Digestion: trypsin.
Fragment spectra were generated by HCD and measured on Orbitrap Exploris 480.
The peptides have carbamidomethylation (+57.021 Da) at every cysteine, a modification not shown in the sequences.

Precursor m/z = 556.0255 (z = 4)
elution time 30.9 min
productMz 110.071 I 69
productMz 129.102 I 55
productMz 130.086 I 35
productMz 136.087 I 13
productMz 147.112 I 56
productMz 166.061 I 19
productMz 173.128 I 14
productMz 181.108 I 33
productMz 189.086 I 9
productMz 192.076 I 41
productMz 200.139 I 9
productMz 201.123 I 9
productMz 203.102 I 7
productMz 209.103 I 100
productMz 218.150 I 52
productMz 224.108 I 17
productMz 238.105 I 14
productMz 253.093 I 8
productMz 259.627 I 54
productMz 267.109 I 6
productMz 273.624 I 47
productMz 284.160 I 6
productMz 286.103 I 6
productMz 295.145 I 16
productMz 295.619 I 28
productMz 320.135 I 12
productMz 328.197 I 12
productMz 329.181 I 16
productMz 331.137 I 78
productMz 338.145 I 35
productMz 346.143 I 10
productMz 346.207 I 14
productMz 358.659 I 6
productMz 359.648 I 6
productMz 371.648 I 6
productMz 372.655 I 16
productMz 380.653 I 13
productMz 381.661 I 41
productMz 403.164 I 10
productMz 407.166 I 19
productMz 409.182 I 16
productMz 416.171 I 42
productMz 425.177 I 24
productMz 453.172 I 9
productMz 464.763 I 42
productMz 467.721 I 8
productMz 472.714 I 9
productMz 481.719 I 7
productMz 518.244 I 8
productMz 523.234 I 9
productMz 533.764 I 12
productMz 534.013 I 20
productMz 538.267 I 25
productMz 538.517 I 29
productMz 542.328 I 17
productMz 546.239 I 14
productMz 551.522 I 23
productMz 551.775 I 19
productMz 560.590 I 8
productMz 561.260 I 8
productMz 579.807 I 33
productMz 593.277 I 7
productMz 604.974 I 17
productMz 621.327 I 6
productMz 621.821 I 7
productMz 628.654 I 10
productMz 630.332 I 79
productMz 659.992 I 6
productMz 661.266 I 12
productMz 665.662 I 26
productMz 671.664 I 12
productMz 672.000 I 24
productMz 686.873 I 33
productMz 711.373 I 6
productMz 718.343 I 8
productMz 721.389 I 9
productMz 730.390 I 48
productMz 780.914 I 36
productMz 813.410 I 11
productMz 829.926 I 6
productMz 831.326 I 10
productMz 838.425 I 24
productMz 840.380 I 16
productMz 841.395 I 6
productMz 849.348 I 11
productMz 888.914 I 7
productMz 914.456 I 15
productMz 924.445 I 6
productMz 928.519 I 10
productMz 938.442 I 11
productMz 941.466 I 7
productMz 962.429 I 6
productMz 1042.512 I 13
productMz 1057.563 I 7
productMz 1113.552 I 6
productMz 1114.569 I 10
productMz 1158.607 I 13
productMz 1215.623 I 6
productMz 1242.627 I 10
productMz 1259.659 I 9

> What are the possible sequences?
AHEAHDTSLTTETREPVQAK (99%)

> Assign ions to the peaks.
immonium H at 110.071 | y1-H2O+ at 129.102 | y1-NH3+ at 130.086 | y1+ at 147.112 | a2+ at 181.108 | internal-TS at 189.086 | y2-H2O+ at 200.139 | y2-NH3+ at 201.123 | internal-TT at 203.102 | b2+ at 209.103 | y2+ at 218.150 | internal-HD at 253.093 | internal-HE at 267.109 | b5++ at 273.624 | b3-H2O+ at 320.135 | y3-H2O+ at 328.197 | y3-NH3+ at 329.181 | b6++ at 331.137 | b3+ at 338.145 | y3+ at 346.207 | b7-H2O++ at 372.655 | b7++ at 381.661 | b4+ at 409.182 | b8-H2O++ at 416.171 | b8++ at 425.177 | internal-EAHD at 453.172 | y8++ at 464.763 | b9-H2O++ at 472.714 | b9++ at 481.719 | a5+ at 518.244 | b10-H2O++ at 523.234 | y19++++ at 538.267 | y19++++ 13C at 538.517 | y5+ at 542.328 | b5+ at 546.239 | p-H2O++++ at 551.522 | p-H2O++++ 13C at 551.775 | b15+++ at 560.590 | y10++ at 579.807 | y16+++ at 604.974 | y11-H2O++ at 621.327 | y11-NH3++ at 621.821 | y17+++ at 628.654 | y11++ at 630.332 | b6+ at 661.266 | y18+++ at 671.664 | y18+++ 13C at 672.000 | y12++ at 686.873 | y13-H2O++ at 721.389 | y13++ at 730.390 | y14++ at 780.914 | y15++ at 838.425 | b15++ at 840.380 | b8+ at 849.348 | b16++ at 888.914 | y8+ at 928.519 | b17++ at 938.442 | b9+ at 962.429 | y9+ at 1057.563 | y10+ at 1158.607 | y11-NH3+ at 1242.627 | y11+ at 1259.659